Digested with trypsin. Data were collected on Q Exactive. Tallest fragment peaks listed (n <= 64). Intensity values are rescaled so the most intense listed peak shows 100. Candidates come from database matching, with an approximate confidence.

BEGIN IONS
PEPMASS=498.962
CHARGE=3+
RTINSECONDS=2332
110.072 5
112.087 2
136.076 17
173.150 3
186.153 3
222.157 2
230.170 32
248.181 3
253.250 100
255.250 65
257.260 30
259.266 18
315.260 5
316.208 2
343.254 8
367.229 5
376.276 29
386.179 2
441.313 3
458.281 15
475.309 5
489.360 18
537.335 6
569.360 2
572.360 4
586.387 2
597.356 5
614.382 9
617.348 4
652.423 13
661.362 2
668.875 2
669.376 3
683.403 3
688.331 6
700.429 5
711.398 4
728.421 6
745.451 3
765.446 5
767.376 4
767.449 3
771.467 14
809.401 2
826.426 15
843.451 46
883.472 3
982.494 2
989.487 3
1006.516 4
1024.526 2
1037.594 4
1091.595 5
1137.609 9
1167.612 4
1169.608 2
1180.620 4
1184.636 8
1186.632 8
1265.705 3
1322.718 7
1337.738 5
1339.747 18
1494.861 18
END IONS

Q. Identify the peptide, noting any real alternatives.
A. [TMT6plex]-IDRNDYLK[TMT6plex]
Conf.: very strong, 99%

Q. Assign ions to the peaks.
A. 843.451 b5 | 230.170 tag ion | 376.276 y1 | 1494.861 parent | 489.360 y2 | 136.076 immonium Y | 458.281 b2 | 826.426 b5-17 | 652.423 y3 | 614.382 b3 | 343.254 b1 | 728.421 b4 | 597.356 b3-17 | 700.429 a4 | 315.260 a1 | 1037.594 y6 | 711.398 b4-17 | 1006.516 b6 | 989.487 b6-17 | 767.449 y4 | 386.179 int DRN | 586.387 a3 | 112.087 immonium R-17

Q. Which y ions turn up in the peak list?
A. y1, y2, y3, y4 and y6.

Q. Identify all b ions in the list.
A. b1, b2, b3, b4, b5 and b6.